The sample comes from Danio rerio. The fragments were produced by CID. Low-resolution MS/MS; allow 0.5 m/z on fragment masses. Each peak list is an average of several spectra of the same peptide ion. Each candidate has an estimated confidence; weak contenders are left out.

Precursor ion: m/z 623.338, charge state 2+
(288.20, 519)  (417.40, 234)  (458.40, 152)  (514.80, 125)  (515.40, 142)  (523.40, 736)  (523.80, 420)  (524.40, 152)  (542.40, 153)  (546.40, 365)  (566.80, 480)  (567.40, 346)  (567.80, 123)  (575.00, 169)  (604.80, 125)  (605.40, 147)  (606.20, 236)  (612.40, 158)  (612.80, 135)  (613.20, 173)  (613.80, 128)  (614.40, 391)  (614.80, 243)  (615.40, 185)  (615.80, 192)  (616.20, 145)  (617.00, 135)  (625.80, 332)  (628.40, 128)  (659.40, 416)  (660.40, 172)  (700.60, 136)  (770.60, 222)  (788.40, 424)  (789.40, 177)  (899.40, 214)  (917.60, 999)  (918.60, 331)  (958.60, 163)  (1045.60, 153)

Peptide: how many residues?
Residues: 10.

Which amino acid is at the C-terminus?
Arginine [R].

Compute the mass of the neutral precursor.
The calculation (m/z − 1.00728) × 2 returns 1244.661 Da.

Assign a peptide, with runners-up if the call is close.
ISKEELEELR 99%

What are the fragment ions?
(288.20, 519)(y2)  (417.40, 234)(y3)  (458.40, 152)(b4)  (514.80, 125)(unknown)  (515.40, 142)(unknown)  (523.40, 736)(y8^2+)  (523.80, 420)(unknown)  (524.40, 152)(unknown)  (542.40, 153)(unknown)  (546.40, 365)(y4)  (566.80, 480)(y9^2+)  (567.40, 346)(unknown)  (567.80, 123)(unknown)  (575.00, 169)(unknown)  (604.80, 125)(unknown)  (605.40, 147)(unknown)  (606.20, 236)(unknown)  (612.40, 158)(unknown)  (612.80, 135)(unknown)  (613.20, 173)(unknown)  (613.80, 128)(unknown)  (614.40, 391)(precursor-H2O^2+)  (614.80, 243)(unknown)  (615.40, 185)(unknown)  (615.80, 192)(unknown)  (616.20, 145)(unknown)  (617.00, 135)(unknown)  (625.80, 332)(unknown)  (628.40, 128)(unknown)  (659.40, 416)(y5)  (660.40, 172)(y5 isotope)  (700.60, 136)(b6)  (770.60, 222)(y6-H2O)  (788.40, 424)(y6)  (789.40, 177)(y6 isotope)  (899.40, 214)(unknown)  (917.60, 999)(y7)  (918.60, 331)(y7 isotope)  (958.60, 163)(b8)  (1045.60, 153)(y8)